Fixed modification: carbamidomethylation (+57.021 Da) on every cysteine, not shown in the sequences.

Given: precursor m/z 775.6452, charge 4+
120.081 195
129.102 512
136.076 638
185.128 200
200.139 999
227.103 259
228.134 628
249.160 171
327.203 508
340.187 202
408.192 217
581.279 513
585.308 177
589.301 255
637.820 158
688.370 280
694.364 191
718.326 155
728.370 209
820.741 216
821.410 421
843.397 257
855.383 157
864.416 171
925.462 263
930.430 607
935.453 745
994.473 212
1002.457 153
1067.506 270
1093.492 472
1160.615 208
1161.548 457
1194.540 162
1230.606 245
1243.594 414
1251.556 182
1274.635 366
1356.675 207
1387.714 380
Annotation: none
Likeliest peptide: unassigned
Measured neutral mass: 3098.552 Da

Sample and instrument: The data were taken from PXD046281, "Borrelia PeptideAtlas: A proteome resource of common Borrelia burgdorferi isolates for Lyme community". Sample origin: Borreliella burgdorferi. The sample: run type: fraction series; strain: B31-5A4; extract: total proteome, high pH reversed-phase fractionation; fraction: fraction 1.